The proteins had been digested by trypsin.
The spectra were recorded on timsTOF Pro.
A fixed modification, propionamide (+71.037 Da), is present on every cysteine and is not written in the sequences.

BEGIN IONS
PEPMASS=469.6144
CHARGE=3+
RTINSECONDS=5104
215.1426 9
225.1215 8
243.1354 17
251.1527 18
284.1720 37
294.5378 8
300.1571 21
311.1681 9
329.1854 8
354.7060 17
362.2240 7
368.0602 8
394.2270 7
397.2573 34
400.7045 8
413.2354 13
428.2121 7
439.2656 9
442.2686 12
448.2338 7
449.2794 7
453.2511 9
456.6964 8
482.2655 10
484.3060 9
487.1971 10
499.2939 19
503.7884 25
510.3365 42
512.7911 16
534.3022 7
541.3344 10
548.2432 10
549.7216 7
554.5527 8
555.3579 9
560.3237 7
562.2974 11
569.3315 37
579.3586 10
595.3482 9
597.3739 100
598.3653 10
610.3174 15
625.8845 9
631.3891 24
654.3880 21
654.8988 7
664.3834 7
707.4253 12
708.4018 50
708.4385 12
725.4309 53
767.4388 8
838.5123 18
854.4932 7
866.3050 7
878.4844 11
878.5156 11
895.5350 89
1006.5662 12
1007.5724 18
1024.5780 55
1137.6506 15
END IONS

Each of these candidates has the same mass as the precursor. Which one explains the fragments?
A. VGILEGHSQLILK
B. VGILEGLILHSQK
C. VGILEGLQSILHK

Choose C, VGILEGLQSILHK. Compare the matched b and y ions: 8 for A, 9 for B and 13 for C.

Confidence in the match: high
Matched peaks:
m/z 225.1215: int(LE-H2O)
m/z 243.1354: int(LE)
m/z 251.1527: int(LH)
m/z 284.1720: y2+
m/z 300.1571: int(LEG)
m/z 354.7060: y6-NH3++
m/z 397.2573: y3+
m/z 428.2121: int(EGLQ)
m/z 439.2656: y8-H2O++
m/z 442.2686: int(LQSI)
m/z 503.7884: y9-H2O++
m/z 510.3365: y4+
m/z 512.7911: y9++
m/z 541.3344: a6+
m/z 560.3237: y10-H2O++
m/z 569.3315: b6+
m/z 579.3586: y5-H2O+
m/z 597.3739: y5+
m/z 625.8845: y11++
m/z 654.3880: y12++
m/z 707.4253: y6-H2O+
m/z 708.4018: y6-NH3+
m/z 725.4309: y6+
m/z 838.5123: y7+
m/z 878.5156: y8-NH3+
m/z 895.5350: y8+
m/z 1006.5662: y9-H2O+
m/z 1024.5780: y9+
m/z 1137.6506: y10+